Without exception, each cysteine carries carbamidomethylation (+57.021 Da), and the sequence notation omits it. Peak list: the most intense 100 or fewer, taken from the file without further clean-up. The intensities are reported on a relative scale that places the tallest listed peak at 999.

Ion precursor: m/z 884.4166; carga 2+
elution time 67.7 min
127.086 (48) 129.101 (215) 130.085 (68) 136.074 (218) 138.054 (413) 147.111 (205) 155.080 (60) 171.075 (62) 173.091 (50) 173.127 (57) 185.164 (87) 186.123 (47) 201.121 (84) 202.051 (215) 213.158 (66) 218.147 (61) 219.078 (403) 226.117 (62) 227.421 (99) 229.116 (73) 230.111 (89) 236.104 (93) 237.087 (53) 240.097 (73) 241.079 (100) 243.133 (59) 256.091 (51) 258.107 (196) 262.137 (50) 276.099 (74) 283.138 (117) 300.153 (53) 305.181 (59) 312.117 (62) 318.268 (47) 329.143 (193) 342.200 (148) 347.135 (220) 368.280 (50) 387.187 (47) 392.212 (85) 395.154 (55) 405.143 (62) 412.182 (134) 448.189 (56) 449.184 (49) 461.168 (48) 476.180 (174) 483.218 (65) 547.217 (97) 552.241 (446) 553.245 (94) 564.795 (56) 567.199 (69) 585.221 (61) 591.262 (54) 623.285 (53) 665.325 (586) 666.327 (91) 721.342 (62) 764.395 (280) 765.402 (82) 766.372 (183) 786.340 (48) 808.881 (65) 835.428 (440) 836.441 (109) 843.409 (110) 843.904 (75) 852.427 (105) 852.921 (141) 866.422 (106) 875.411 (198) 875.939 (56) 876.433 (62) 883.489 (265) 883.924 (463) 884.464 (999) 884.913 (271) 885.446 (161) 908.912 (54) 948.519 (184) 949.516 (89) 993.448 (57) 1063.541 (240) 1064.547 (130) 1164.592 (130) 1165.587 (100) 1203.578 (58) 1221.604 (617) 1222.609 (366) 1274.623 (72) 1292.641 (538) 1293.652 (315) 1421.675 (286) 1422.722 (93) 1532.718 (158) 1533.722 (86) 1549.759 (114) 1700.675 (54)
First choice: AM[Oxidation]QEAGTDIAVLCSSAK
Confidence: 0.99
Mods: oxidation on M2; Calculated monoisotopic mass: 1766.8179 Da; Explained intensity: 60%; Precursor neutral mass: 1766.819 Da
Matched peaks: 147.111: y1, 218.147: y2, 305.181: y3, 392.212: y4, 552.241: y5, 665.325: y6, 764.395: y7, 835.428: y8, 948.519: y9, 1063.541: y10, 1164.592: y11, 1221.604: y12, 1292.641: y13, 1421.675: y14, 1549.759: y15, 219.078: b2, 347.135: b3, 476.180: b4, 547.217: b5, 129.101: y1-H2O, 130.085: y1-NH3, 201.121: y2-NH3, 1203.578: y12-H2O, 1274.623: y13-H2O, 1532.718: y15-NH3, 766.372: y15-H2O^2, 155.080: b2-CH4SO, 283.138: b3-CH4SO, 412.182: b4-CH4SO, 483.218: b5-CH4SO, 875.411: precursor-H2O^2, 185.164: internal-VL-CO, 213.158: internal-VL, 229.116: internal-DI, 230.111: internal-AGT, 240.097: internal-QE-H2O, 258.107: internal-QE, 276.099: internal-M[Oxidation]Q, 300.153: internal-DIA, 329.143: internal-QEA, 387.187: internal-GTDI, 405.143: internal-M[Oxidation]QE, 553.245: y5 13C, 666.327: y6 13C, 765.402: y7 13C, 949.516: y9 13C, 1064.547: y10 13C, 1165.587: y11 13C, 1222.609: y12 13C, 1293.652: y13 13C, 1533.722: y15-NH3 13C

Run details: Calculus (<10 mg) decalcified with EDTA (Tryps-IN protocol); EDTA supernatant and washed pellet fractions digested with trypsin and Lys-C, C18 StageTip cleanup; LC-MS/MS on Orbitrap Q Exactive Plus. Sample details: organism: Homo sapiens; material: dental calculus (archaeological). The digesting enzyme was trypsin. Instrument and fragmentation method: Q Exactive Plus, HCD.